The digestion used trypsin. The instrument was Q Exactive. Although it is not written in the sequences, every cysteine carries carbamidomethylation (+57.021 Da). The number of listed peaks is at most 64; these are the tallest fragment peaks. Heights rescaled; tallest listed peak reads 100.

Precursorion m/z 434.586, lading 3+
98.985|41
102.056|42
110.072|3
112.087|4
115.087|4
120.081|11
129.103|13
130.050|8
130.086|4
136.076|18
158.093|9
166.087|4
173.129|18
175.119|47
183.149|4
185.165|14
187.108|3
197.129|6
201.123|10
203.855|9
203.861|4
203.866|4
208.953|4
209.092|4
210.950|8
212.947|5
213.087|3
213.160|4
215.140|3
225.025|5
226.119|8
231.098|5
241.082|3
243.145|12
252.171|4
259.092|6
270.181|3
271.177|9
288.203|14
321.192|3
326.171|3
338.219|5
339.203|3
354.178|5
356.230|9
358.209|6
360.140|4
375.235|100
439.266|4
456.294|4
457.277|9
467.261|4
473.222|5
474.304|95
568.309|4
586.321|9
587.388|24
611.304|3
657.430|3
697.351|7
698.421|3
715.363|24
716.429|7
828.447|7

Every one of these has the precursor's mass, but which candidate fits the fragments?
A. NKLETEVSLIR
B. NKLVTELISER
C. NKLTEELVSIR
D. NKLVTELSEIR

C, namely NKLTEELVSIR. The matched b and y ions number 8 for A, 3 for B, 12 for C and 4 for D.

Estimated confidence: confident, 98%
Identified fragments: 175.119: y(1), 288.203: y(2), 375.235: y(3), 474.304: y(4), 587.388: y(5), 716.429: y(6), 243.145: b(2), 356.230: b(3), 457.277: b(4), 586.321: b(5), 715.363: b(6), 828.447: b(7), 158.093: y(1)-NH3, 271.177: y(2)-NH3, 358.209: y(3)-NH3, 456.294: y(4)-H2O, 698.421: y(6)-H2O, 226.119: b(2)-NH3, 338.219: b(3)-H2O, 339.203: b(3)-NH3, 439.266: b(4)-H2O, 568.309: b(5)-H2O, 697.351: b(6)-H2O, 173.129: internal SI-CO, 185.165: internal LV-CO, 187.108: internal VS, 197.129: internal LT-H2O, 201.123: internal SI, 213.087: internal TE-H2O, 213.160: internal LV, 215.140: internal LT, 231.098: internal TE, 241.082: internal EE-H2O, 259.092: internal EE, 360.140: internal TEE, 473.222: internal LTEE, 102.056: Imm-E, 112.087: Imm-R-NH3